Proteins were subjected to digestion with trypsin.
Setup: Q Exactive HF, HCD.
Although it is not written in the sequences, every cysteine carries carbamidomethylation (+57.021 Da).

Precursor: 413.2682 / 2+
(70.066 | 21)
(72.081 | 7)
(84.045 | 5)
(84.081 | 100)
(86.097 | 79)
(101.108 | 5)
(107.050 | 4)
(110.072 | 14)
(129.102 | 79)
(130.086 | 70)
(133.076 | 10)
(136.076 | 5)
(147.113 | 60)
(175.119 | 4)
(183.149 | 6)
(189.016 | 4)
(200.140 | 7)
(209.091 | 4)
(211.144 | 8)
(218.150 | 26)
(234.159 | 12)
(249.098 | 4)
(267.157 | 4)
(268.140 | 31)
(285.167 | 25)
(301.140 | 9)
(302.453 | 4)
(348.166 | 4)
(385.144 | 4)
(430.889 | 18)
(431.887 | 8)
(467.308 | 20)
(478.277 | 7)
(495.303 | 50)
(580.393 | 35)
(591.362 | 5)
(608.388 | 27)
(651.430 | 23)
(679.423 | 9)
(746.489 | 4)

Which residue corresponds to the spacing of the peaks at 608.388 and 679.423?
Taking the difference yields 71.035, in agreement with alanine (A), residue mass 71.037.

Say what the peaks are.
147.113 (y1+), 218.150 (y2+), 285.167 (b2+), 495.303 (b4+), 608.388 (b5+), 679.423 (b6+), 129.102 (y1-H2O+), 130.086 (y1-NH3+), 200.140 (y2-H2O+), 267.157 (b2-H2O+), 268.140 (b2-NH3+), 478.277 (b4-NH3+), 591.362 (b5-NH3+), 467.308 (a4+), 580.393 (a5+), 651.430 (a6+), 183.149 (int(PL-CO)), 211.144 (int(PL)), 70.066 (imm(P)), 84.045 (imm(Q-NH3)), 84.081 (imm(K-NH3)), 86.097 (imm(L/I)), 101.108 (imm(K))

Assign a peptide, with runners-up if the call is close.
QRPLLAK
Estimated confidence: 99%

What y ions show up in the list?
y1 and y2.

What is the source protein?
Trehalose synthase complex regulatory subunit TSL1 (TSL1, P38427), residues 257 to 263.

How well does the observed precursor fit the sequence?
The error is -1.7 ppm relative to the theoretical m/z of 413.2689.